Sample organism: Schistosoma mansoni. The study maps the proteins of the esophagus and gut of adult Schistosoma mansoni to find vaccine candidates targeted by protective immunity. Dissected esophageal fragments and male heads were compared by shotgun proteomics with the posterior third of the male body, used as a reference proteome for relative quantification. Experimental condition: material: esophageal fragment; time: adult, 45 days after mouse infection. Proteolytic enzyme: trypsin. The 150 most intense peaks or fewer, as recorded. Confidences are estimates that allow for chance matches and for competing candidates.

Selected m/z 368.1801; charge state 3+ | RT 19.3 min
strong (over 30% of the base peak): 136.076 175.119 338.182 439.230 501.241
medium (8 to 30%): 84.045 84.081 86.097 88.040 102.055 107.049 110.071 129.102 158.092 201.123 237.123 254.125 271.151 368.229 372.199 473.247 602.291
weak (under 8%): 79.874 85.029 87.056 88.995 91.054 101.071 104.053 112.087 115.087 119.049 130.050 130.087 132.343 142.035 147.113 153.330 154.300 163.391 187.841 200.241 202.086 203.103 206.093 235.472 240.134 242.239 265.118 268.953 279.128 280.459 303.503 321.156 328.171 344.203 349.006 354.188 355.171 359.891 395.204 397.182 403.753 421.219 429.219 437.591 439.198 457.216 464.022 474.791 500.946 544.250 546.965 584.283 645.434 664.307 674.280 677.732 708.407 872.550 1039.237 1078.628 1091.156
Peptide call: NRTEYTYR (confidence 99%)
Mods: none; Calculated mass: 1101.5203 Da; Mass error: -1.7 ppm; Explained intensity: 66%; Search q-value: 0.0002; Observed mass: 1101.518 Da
Identified fragments:
m/z 136.076: imm Y
m/z 501.241: b4
m/z 439.230: y3
m/z 338.182: y2
m/z 175.119: y1
m/z 473.247: a4
m/z 84.045: imm E-H2O
m/z 602.291: y4
m/z 102.055: imm E
m/z 372.199: b3
m/z 271.151: b2
m/z 237.123: internal-YT-CO
m/z 158.092: y1-NH3
m/z 254.125: b2-NH3
m/z 321.156: y2-NH3
m/z 584.283: y4-H2O
m/z 664.307: b5
m/z 87.056: a1
m/z 112.087: imm R-NH3
m/z 344.203: a3
m/z 265.118: internal-YT
m/z 354.188: b3-H2O
m/z 421.219: y3-H2O
m/z 355.171: b3-NH3